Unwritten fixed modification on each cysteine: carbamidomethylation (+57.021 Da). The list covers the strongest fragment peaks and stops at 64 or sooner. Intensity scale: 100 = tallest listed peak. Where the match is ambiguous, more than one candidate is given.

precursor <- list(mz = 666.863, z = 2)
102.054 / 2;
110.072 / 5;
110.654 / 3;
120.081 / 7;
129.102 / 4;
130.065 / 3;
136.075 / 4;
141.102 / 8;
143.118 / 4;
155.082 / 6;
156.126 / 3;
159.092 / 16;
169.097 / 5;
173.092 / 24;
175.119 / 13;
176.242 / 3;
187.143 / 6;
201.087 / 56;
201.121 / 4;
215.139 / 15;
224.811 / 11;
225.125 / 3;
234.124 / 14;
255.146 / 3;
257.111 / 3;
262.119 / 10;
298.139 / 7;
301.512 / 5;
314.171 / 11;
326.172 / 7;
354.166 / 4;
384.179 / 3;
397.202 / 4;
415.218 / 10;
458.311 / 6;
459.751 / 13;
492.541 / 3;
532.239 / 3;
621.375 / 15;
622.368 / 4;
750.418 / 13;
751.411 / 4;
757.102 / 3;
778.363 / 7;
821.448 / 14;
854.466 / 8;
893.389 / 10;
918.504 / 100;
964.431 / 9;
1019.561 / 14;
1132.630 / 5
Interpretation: AELTPAEYAVLR 99%
Modified residues: none | Theoretical neutral mass: 1331.7085 Da | Intensity explained: 67% | Bonds covered: 8 of 11 | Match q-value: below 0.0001 | Precursor neutral mass: 1331.711 Da
Peaks accounted for:
y1 +R: 175.119
y4 +AVL: 458.311
y5 +Y: 621.375
y6 +E: 750.418
y7 +A: 821.448
y8 +P: 918.504
y8 2+: 459.751
y9 +T: 1019.561
y10 +L: 1132.630
b2 +AE: 201.087
b3 +L: 314.171
b4 +T: 415.218
b4-H2O: 397.202
a2: 173.092
int. PA-CO: 141.102
int. PA: 169.097
int. LT-CO: 187.143
int. LT: 215.139
int. PAE: 298.139
int. PAEYA: 532.239
imm. E: 102.054
imm. Y: 136.075

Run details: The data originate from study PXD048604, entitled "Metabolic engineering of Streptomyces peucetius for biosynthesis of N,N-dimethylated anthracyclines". Sample origin: Streptomyces peucetius subsp. caesius. The proteins had been digested by trypsin. Instrument: Q Exactive HF, HCD.